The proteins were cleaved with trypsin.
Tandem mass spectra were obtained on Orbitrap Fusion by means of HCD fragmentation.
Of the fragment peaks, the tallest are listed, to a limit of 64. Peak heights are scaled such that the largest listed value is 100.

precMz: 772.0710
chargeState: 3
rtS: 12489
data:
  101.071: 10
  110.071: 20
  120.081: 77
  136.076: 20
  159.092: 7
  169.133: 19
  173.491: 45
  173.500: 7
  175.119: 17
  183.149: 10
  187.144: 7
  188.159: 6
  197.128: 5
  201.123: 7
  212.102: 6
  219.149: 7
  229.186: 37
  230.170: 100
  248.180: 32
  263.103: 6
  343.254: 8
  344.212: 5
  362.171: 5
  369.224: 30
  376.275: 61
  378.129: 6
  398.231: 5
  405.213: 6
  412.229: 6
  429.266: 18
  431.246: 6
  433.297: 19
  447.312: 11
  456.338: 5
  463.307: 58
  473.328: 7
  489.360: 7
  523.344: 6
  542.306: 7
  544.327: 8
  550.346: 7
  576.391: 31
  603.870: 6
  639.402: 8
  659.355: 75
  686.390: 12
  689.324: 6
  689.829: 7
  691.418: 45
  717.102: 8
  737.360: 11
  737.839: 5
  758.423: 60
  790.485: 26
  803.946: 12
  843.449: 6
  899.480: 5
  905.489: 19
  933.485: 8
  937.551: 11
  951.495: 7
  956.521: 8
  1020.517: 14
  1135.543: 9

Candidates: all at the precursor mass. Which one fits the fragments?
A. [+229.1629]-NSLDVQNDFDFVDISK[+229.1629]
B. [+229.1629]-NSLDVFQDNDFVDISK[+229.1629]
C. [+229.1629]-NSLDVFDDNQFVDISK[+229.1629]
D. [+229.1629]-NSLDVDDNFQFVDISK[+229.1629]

Best fit: C
Count the b and y ions that match: 11 for A, 12 for B, 14 for C and 11 for D.

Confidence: 99%
Identified fragments:
mz,ion
101.071,Imm-Q
120.081,Imm-F
201.123,internal-SL
230.170,cleaved tag
263.103,internal-FD
344.212,b1
362.171,internal-DVF
376.275,y1
378.129,internal-FDD
431.246,b2
463.307,y2
544.327,b3
576.391,y3
659.355,b4
691.418,y4
758.423,b5
790.485,y5
905.489,b6
937.551,y6
1020.517,b7
1135.543,b8